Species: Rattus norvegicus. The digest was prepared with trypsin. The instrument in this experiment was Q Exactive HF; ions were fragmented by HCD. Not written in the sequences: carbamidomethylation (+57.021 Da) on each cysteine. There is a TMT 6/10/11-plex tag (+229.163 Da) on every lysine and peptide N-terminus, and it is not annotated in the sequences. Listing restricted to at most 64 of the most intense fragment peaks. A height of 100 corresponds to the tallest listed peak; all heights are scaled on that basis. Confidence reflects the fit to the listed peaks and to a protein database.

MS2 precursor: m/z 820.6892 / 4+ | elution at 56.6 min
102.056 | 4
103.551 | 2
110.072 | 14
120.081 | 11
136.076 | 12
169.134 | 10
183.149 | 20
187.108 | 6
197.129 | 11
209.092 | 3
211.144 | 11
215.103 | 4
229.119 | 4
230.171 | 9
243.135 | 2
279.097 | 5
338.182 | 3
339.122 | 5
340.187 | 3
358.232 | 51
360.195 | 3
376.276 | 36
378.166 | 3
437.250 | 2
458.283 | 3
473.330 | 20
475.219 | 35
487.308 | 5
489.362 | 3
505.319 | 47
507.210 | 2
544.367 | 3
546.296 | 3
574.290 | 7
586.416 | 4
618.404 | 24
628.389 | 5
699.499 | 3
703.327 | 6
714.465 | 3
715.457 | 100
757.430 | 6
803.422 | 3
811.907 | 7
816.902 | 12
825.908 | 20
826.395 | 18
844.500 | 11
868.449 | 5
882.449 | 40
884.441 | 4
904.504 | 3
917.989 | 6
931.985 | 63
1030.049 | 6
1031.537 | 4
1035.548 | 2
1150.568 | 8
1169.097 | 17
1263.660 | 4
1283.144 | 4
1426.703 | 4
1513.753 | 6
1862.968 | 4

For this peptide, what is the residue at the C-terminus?
It is lysine (K).

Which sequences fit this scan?
1. EVGIEFMDLYSHLVPVYDVEPLEK	99%

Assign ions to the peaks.
* 102.06 = imm(E)
* 110.07 = imm(H)
* 120.08 = imm(F)
* 136.08 = imm(Y)
* 169.13 = VP-CO internal
* 183.15 = PL-CO internal
* 187.11 = DV-CO internal
* 197.13 = VP internal
* 211.14 = PL internal
* 215.10 = DV internal
* 229.12 = DL internal
* 230.17 = intact tag
* 243.14 = IE internal
* 279.10 = YD internal
* 338.18 = SHL internal
* 340.19 = EPL internal
* 358.23 = y4²⁺
* 360.20 = PVY internal
* 376.28 = y1
* 378.17 = VYD internal
* 437.25 = SHLV internal
* 458.28 = b2
* 475.22 = PVYD internal
* 487.31 = a3
* 505.32 = y2
* 507.21 = YDVE internal
* 574.29 = PVYDV internal
* 618.40 = y3
* 628.39 = b4
* 703.33 = PVYDVE internal
* 715.46 = y4
* 757.43 = b5
* 816.90 = b12-H2O²⁺
* 825.91 = b12²⁺
* 844.50 = y5
* 882.45 = b13²⁺
* 904.50 = b6
* 931.99 = b14²⁺
* 1030.05 = b16²⁺
* 1035.55 = b7
* 1150.57 = b8
* 1169.10 = b18²⁺
* 1263.66 = b9
* 1283.14 = b20²⁺
* 1426.70 = b10
* 1513.75 = b11
* 1862.97 = b14

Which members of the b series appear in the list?
b2, b4, b5, b6, b7, b8, b9, b10, b11, b12, b13, b14, b16, b18 and b20.